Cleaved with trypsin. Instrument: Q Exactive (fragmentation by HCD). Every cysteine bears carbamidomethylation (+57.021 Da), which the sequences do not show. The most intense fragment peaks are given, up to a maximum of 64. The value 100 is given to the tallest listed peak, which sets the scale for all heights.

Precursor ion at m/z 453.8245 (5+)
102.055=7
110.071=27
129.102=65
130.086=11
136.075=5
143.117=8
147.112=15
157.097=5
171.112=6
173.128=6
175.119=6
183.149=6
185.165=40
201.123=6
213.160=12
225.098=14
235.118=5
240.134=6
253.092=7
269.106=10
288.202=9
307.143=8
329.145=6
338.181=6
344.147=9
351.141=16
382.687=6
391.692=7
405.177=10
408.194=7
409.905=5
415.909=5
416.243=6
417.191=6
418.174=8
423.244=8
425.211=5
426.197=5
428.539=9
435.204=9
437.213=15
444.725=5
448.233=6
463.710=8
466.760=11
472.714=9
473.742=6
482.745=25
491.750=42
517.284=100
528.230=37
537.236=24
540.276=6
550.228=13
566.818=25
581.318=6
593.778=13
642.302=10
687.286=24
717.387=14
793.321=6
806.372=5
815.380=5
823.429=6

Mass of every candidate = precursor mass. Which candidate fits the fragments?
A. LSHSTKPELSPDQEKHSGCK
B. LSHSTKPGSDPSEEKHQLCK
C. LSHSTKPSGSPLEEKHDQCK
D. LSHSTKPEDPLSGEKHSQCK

Chosen: C (LSHSTKPSGSPLEEKHDQCK). Matches (b and y ions) = 6 for A, 7 for B, 20 for C and 7 for D.

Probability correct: 99%
Interpreted peaks:
- Imm-E, 102.055
- Imm-H, 110.071
- y1-18, 129.102
- y1-17, 130.086
- y1, 147.112
- a2, 173.128
- b2, 201.123
- internal-SH, 225.098
- internal-HD, 253.092
- y2, 307.143
- internal-PSGS, 329.145
- b3, 338.181
- y5(2+), 344.147
- y6(2+), 408.194
- y3-18, 417.191
- y3-17, 418.174
- b4, 425.211
- internal-PSGSP, 426.197
- y10(3+), 428.539
- y3, 435.204
- b9(2+), 448.233
- y7-18(2+), 463.710
- y7(2+), 472.714
- b10-18(2+), 482.745
- b10(2+), 491.750
- y8-18(2+), 528.230
- y8(2+), 537.236
- b11(2+), 540.276
- y4, 550.228
- y9(2+), 593.778
- y10(2+), 642.302
- y5, 687.286
- y14(2+), 806.372
- y6, 815.380